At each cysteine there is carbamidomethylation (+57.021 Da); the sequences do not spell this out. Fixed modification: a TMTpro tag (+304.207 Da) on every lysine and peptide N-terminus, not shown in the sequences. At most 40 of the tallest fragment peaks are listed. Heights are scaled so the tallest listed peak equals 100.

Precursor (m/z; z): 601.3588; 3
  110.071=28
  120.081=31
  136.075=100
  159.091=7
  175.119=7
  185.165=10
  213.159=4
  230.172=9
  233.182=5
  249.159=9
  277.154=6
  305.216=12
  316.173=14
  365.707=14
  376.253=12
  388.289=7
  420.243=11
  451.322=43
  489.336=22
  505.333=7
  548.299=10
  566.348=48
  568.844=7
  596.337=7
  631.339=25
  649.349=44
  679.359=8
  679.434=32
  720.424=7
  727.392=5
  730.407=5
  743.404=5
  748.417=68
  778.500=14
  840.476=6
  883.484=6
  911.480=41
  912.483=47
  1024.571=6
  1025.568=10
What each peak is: 451.32 (y1 +K); 566.35 (y2 +D); 679.43 (y3 +L); 778.50 (y4 +V); 420.24 (b1 +D); 548.30 (b2 +Q); 649.35 (b3 +T); 748.42 (b4 +V); 911.48 (b5 +Y); 1024.57 (b6 +I); 568.84 (y7-NH3^2); 631.34 (b3-H2O); 730.41 (b4-H2O); 720.42 (a4); 883.48 (a5); 185.17 (internal-IV-CO); 213.16 (internal-IV); 249.16 (internal-YI-CO); 277.15 (internal-YI); 136.08 (Y immonium); 305.22 (cleaved tag); 912.48 (b5 iso1)
Possible sequences:
#1 DQTVYIVLDK (confidence 99%)
Mods: only the fixed ones
Formula: C70[13C]14H138N14[15N]4O24
Calculated monoisotopic mass: 1801.0482 Da
Error: +3.5 ppm
Share of listed intensity explained: 73%
From protein: Origin recognition complex subunit 5 (ORC5, O43913)
Location: 117-126
Organism: Homo sapiens
Residues whose order the peaks leave open: none

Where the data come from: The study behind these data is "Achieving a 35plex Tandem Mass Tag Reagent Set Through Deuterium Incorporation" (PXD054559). Species: Homo sapiens. Experimental condition: material: cells. The enzyme used for digestion was trypsin. These are HCD spectra.